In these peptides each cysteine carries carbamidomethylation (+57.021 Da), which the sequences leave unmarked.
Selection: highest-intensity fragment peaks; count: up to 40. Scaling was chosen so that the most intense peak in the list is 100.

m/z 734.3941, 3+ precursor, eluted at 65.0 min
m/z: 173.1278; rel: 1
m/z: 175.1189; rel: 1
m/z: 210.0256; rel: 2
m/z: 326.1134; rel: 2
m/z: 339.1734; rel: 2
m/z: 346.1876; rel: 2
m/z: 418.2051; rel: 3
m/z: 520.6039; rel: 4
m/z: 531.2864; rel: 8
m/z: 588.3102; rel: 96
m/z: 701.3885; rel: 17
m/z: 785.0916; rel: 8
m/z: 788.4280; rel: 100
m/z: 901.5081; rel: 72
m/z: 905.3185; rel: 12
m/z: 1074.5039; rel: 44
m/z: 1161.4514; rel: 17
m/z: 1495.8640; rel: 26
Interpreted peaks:
- 175.12: y1
- 418.21: y3
- 531.29: y4
- 588.31: y5
- 701.39: y6
- 788.43: y7
- 901.51: y8
- 1074.50: b10
Hits: {"VVSLDQDSTEILLSLGLQDR": 0.90}
Mods: none; Precursor mass error: +0.8 ppm; Bond coverage: 8 of 19; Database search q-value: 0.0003; Organism: Clavibacter nebraskensis

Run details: Sample source (organism): Clavibacter nebraskensis NCPPB 2581. The sample: material: bacterial secretome; strain: DOAB232 (weakly aggressive); medium: tomato xylem sap (non-host). Proteolysis: trypsin. The data come from Q Exactive.